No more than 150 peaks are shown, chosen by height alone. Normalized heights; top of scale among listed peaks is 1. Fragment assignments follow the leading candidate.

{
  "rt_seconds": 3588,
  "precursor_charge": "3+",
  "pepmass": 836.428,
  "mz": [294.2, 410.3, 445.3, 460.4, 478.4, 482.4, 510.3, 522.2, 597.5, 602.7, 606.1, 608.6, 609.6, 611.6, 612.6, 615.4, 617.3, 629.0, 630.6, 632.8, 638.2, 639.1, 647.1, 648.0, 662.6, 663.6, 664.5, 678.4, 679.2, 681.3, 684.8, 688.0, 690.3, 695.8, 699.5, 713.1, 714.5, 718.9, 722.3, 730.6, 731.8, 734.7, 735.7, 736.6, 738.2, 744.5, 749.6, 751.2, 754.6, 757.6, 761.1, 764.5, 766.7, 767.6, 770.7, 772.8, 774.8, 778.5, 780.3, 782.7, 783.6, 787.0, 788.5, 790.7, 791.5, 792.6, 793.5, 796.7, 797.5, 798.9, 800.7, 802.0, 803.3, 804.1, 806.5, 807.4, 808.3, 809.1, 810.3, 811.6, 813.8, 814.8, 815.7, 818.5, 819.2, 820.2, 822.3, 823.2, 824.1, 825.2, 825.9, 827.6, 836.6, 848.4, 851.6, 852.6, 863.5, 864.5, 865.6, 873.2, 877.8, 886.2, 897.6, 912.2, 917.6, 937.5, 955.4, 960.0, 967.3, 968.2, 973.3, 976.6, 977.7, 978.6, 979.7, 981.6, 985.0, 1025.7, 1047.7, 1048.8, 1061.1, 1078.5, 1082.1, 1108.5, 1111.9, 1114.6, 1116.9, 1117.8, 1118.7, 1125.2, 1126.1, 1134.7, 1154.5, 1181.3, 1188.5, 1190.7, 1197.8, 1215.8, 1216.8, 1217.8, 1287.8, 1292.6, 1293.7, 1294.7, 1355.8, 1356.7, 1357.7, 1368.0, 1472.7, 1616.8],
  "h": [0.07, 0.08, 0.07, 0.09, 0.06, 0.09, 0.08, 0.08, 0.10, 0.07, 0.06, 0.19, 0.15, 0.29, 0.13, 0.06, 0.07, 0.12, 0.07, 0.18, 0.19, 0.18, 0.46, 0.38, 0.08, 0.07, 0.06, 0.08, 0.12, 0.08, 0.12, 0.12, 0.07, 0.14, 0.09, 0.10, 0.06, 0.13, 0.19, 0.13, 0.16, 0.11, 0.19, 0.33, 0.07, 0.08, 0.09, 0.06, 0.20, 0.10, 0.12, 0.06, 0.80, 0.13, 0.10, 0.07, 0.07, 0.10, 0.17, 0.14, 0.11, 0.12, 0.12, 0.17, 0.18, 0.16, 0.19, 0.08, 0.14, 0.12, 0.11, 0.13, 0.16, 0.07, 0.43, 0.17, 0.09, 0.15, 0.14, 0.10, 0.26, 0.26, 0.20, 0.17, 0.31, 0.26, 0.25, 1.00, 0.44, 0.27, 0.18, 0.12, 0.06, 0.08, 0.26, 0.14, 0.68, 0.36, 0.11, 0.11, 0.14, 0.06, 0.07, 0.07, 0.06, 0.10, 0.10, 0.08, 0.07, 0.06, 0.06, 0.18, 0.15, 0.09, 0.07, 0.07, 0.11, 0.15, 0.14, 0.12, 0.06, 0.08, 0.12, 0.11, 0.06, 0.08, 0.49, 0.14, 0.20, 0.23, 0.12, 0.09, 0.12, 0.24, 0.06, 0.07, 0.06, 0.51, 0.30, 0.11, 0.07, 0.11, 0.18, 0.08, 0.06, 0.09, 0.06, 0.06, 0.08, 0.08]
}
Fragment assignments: y7 (806.5), y8 +G (863.5), y9 +L (976.6), y10 +A (1047.7), y11 +A (1118.7), y12 +P (1215.8), y12 2+ (608.6), y16 (1616.8), y16 2+ (809.1), y17 2+ +H (877.8), y21 2+ (1116.9), b10 2+ (611.6), b11 +A (1292.6), b11 2+ (647.1), b14 2+ +PAA (766.7), b15 2+ +L (823.2), b16 2+ +G (851.6), b18 2+ +PY (981.6), y7-H2O (788.5), b14-H2O 2+ (757.6), y7 iso1 (807.4), y8 iso1 (864.5), y12 iso1 (1216.8)
Top hit: M[Oxidation]KHEVIHTNDAPAALGPYSQAIK - very high, 99%
Mods: oxidation on M1
Formula: C110H175N31O34S
Calculated monoisotopic mass: 2506.2638 Da
Matched intensity: 32%
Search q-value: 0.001
From protein: Aminoacrylate/iminopropionate hydrolase/deaminase (yabJ, A0A031WH02)
Protein positions: 1-23
Species: Clostridioides difficile
Neutral mass: 2506.262 Da
Order taken from the database: M1-K2, H3-I6, T8-D10, P17-Y18, S19-K23

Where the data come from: The sample comes from Clostridioides difficile 050-P50-2011. The sample: material: cells (cytoplasmic proteome); genotype: wild type; treatment: low iron; dose: 0.2 µM iron; time: exponential growth phase; medium: Clostridium difficile minimal medium (CDMM). Peptides were produced with trypsin as the protease. How were the spectra acquired? On LTQ Orbitrap Elite, using CID. Fragments were measured at unit resolution, so match them within 0.5 m/z.